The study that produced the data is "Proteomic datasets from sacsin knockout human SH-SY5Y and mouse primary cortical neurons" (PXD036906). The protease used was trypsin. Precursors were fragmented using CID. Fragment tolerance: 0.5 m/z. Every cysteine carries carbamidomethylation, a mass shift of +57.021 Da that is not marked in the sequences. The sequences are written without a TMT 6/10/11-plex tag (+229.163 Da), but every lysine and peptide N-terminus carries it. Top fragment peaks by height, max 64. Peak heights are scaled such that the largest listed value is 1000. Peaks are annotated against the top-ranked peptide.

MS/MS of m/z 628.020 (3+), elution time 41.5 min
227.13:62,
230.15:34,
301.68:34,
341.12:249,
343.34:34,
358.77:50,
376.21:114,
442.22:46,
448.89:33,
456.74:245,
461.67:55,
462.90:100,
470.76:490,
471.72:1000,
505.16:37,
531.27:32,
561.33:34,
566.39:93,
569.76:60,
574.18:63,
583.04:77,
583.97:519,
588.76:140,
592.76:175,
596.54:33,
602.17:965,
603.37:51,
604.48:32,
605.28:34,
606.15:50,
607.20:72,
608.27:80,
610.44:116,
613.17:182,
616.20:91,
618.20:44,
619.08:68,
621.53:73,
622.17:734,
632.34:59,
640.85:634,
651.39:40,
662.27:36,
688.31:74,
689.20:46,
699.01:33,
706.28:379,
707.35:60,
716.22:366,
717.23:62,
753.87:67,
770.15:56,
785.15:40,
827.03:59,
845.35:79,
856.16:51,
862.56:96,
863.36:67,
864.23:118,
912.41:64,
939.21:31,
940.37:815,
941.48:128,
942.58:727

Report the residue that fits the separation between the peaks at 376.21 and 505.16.
Measured gap 128.95 versus residue mass 129.04: a match to glutamate (E).

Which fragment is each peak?
376.21 (y1 +K), 505.16 (y2 +E), 602.17 (y3 +P), 716.22 (y4 +N), 845.35 (y5 +E), 942.58 (y6 +P), 471.72 (y6^2), 588.76 (y8^2 +PH), 442.22 (b2 +LV), 605.28 (b3 +Y), 706.28 (b4 +T), 940.37 (b6 +PH), 470.76 (b6^2), 583.97 (b8^2 +PE), 640.85 (b9^2 +N), 753.87 (b11^2 +PE), 462.90 (y6-H2O^2), 688.31 (b4-H2O), 622.17 (precursor-H2O^3), 707.35 (b4 isotope), 717.23 (y4 isotope), 941.48 (b6 isotope)

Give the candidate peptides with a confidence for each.
LVYTPHPENPEK (very high, 99%)

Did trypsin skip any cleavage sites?
No missed sites.